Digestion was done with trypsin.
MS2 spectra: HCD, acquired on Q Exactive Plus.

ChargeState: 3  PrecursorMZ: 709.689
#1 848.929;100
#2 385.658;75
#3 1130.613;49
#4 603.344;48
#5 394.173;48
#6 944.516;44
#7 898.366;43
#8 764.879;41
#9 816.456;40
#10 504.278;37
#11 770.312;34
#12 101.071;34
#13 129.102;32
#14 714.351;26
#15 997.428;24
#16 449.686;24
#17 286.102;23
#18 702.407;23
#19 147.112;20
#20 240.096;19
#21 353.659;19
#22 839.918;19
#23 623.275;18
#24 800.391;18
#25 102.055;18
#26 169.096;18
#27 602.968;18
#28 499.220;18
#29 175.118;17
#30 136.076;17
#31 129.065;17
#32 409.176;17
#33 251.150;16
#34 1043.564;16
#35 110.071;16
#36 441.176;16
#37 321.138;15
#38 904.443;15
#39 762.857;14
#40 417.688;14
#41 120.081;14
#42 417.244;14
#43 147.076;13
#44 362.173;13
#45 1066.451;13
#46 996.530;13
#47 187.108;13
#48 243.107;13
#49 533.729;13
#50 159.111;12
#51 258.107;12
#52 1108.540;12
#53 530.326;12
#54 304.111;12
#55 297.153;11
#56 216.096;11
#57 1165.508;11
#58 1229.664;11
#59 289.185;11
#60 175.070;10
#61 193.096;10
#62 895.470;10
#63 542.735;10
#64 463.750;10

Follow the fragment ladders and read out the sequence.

From precursor m/z 709.689 and charge 3+, the neutral mass comes to 2126.045 Da.

y-ion ladder, read starting at the C-terminus, from H2O plus a proton (19.018):
y1 147.112: +128.094 = K
y3 289.185: +142.073 = possibly A + A
y4 417.244: +128.059 = Q
y5 504.278: +87.034 = S
y6 603.344: +99.066 = V
y7 702.407: +99.063 = V
y8 816.456: +114.049 = N
y9 944.516: +128.060 = Q
y(n) 1130.613: +186.097 = a mass that would fit W, or S + V
y(n) 1229.664: +99.051 = V
The whole peptide (MH+) lies 897.39 above the last y ion, matching residues not identified by this step

Stepping through the b ions from the N-terminus, beginning from a proton (1.007):
b2 251.150: +250.143 = a mass that would fit H + L/I
b(n) 623.275: +372.125 = residues not identified by this step
b(n) 770.312: +147.037 = M(+15.99)
b(n) 898.366: +128.054 = Q
b(n) 997.428: +99.062 = V

These steps get as far as (250.143 Da)(372.125 Da)M[Oxidation]QV(186.097 Da)QNVVSQ(142.073 Da)K, leaving the gaps open.

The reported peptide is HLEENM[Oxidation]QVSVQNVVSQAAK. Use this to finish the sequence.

250.143 Da is HL, whose residues add up to 250.143.
372.125 Da is EEN, whose residues add up to 372.128.
186.097 Da is SV, whose residues add up to 186.100.
142.073 Da is AA, whose residues add up to 142.074.
Total: 2126.043 Da calculated, 2126.045 Da from the precursor.

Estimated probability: 99%
Fragment annotation: Q immonium (101.07); E immonium (102.06); H immonium (110.07); y1-H2O (129.10); y1 (147.11); int VS-CO (159.11); int VS-H2O (169.10); int VS (187.11); int SQ (216.10); int QN (243.11); b2 (251.15); y3 (289.19); b6++ (385.66); y4 (417.24); b7-NH3++ (441.18); b7++ (449.69); y9-H2O++ (463.75); b8++ (499.22); y5 (504.28); b9-H2O++ (533.73); b9++ (542.74); y6 (603.34); b5 (623.28); y7 (702.41); b13++ (762.86); b6 (770.31); y8 (816.46); b7 (898.37); y9 (944.52); b8 (997.43); y10 (1043.56); b9-H2O (1066.45); y11 (1130.61); b10-H2O (1165.51); y12 (1229.66)